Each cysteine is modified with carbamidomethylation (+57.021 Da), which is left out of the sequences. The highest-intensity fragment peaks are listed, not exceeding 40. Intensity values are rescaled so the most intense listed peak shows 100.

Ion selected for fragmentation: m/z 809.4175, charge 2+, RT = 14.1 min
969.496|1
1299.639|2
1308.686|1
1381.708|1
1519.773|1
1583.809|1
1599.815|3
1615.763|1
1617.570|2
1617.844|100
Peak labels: y(7) = 969.496 | b(11) = 1308.686 | y(11) = 1381.708 | precursor = 1617.844
Peptide call: VHAILDRYPENYK
Conf.: 0.90
Formula: C74H112N20O21 | Precursor mass error: -6.6 ppm | Cleavages seen: 3 of 12 | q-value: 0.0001 | Residues whose order the peaks leave open: V1-H2, A3-D6, R7-N11, Y12-K13

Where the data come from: In terms of species, the sample is from Phytophthora nicotianae. Conditions of this sample: material: zoospore flagella membrane fraction; time: zoospore stage; medium: V8 liquid medium, then 2% water agar for 7 days, zoospores released in water; extract: membrane-enriched (Mem-PER), SDS-PAGE gel band in-gel tryptic digest. The proteins had been digested by trypsin. The instrument used was timsTOF Pro.